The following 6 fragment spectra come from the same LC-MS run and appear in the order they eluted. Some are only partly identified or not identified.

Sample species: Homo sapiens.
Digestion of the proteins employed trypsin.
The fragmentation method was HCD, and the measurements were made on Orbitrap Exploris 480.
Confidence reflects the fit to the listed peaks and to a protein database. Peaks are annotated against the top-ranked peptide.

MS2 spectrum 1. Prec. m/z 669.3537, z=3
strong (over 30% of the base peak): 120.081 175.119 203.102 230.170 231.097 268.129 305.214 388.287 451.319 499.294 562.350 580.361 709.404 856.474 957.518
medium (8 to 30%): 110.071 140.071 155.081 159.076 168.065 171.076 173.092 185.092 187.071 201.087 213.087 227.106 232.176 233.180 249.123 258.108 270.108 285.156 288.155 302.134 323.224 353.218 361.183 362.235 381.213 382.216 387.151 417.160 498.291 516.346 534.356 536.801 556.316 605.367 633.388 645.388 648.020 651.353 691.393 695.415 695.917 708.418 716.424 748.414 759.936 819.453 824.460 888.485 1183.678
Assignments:
- 451.319: y1
- 580.361: y2
- 709.404: y3
- 856.474: y4
- 957.518: y5
- 695.415: y6++
- 759.936: y7++
- 888.485: y10++
- 231.097: b2
- 302.134: b3
- 417.160: b4
- 562.350: y2-H2O
- 691.393: y3-H2O
- 213.087: b2-H2O
- 203.102: a2
- 159.076: int. AD-CO
- 173.092: int. EA-CO
- 187.071: int. AD
- 201.087: int. EA
- 249.123: int. TF
- 258.108: int. ADA
- 387.151: int. EADA
- 516.346: int. K[TMTpro]T-H2O
- 534.356: int. K[TMTpro]T
- 633.388: int. AEK[TMTpro]
- 748.414: int. DAEK[TMTpro]
- 120.081: imm F
- 305.214: intact tag
- 695.917: y6++ 13C
Possible sequences:
1. TEADAEK[TMTpro]TFEEK[TMTpro], probability 99%
Molecular formula: C75[13C]14H142N16[15N]4O31; Calculated mass: 2005.0501 Da; Mass error: -5.4 ppm; Bonds covered: 10 of 11; From protein: Nucleolin (NCL, P19338)

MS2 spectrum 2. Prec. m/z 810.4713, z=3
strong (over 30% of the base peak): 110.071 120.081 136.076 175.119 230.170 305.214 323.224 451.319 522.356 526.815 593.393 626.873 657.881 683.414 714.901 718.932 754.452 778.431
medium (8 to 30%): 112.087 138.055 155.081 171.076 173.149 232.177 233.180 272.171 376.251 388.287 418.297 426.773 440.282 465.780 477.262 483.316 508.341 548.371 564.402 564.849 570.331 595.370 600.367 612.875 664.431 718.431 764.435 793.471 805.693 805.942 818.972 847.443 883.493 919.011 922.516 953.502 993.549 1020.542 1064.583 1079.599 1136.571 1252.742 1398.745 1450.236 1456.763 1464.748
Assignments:
- 451.319: y1
- 522.356: y2
- 593.393: y3
- 664.431: y4
- 793.471: y5
- 922.516: y6
- 993.549: y7
- 1064.583: y8
- 526.815: b4++
- 570.331: b5++
- 1252.742: b6
- 626.873: b6++
- 683.414: b7++
- 718.932: b8++
- 754.452: b9++
- 818.972: b10++
- 883.493: b11++
- 919.011: b12++
- 305.214: intact tag
Possible sequences:
1. [TMTpro]-K[TMTpro]AEDSLLAAEEAAAK[TMTpro], probability 99%
Molecular formula: C88[13C]21H184N20[15N]6O34; Calculated mass: 2428.3995 Da; Mass error: -3.1 ppm; Bonds covered: 11 of 14; From protein: Isoform 6 of Tropomyosin alpha-1 chain (TPM1, P09493-6)

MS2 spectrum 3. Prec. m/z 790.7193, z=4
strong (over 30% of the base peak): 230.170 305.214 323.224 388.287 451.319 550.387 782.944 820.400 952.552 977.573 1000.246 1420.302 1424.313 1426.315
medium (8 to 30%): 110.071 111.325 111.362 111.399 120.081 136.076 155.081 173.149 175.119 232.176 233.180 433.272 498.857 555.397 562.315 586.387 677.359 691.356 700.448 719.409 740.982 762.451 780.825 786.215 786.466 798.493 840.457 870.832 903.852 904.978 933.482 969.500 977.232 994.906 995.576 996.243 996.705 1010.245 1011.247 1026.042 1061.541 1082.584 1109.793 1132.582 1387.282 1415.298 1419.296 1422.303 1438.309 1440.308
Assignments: none
Possible sequences: none found

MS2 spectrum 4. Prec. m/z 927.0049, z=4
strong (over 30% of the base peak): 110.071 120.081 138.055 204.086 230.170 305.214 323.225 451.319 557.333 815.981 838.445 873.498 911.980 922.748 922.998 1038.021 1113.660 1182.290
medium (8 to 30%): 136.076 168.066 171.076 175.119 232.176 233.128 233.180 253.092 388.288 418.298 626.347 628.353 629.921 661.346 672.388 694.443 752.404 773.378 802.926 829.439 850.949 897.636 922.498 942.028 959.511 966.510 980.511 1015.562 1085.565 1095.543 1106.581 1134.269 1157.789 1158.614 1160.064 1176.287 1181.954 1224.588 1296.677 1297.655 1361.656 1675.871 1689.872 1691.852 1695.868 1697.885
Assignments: none
Possible sequences: no confident match

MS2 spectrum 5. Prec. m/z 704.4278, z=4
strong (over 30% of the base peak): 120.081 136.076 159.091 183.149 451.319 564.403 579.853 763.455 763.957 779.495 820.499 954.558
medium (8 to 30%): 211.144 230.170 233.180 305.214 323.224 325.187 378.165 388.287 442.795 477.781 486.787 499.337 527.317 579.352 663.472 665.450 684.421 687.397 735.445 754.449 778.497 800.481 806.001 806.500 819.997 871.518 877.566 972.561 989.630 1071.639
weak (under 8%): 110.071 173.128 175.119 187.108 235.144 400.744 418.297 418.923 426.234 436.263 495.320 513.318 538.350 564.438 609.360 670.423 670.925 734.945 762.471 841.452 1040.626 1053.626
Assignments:
- 451.319: y1
- 564.403: y2
- 665.450: y3
- 779.495: y4
- 989.630: y6
- 495.320: y6++
- 442.795: b2++
- 499.337: b3++
- 579.352: b4++
- 684.421: b6++
- 734.945: b7++
- 763.455: b8++
- 819.997: b9++
- 762.471: y4-NH3
- 754.449: b8-H2O++
- 183.149: int. PL-CO
- 211.144: int. PL
- 325.187: int. PIN
- 426.234: int. PINT
- 120.081: imm F
- 159.091: imm W
- 305.214: intact tag
- 579.853: b4++ 13C
- 735.445: b7++ 13C
- 763.957: b8++ 13C
- 820.499: b9++ 13C
Possible sequences:
1. [TMTpro]-K[TMTpro]FIC[Carbamidomethyl]PLTGLWPINTLK[TMTpro] isolated at M+1, probability 99%
Molecular formula: C115[13C]21H220N24[15N]6O30S; Calculated mass: 2812.6859 Da; Bonds covered: 12 of 15; From protein: Beta-2-glycoprotein 1 (APOH, P02749)

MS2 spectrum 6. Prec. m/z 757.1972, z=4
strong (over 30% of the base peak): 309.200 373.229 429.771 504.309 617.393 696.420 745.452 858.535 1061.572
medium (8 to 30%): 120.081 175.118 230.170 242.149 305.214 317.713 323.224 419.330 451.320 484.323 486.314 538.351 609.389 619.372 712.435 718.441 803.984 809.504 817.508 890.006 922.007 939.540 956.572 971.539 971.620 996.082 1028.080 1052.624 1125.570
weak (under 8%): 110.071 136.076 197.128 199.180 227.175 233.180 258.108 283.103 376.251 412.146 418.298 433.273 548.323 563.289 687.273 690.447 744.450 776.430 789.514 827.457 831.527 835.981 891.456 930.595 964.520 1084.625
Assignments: none
Possible sequences: unknown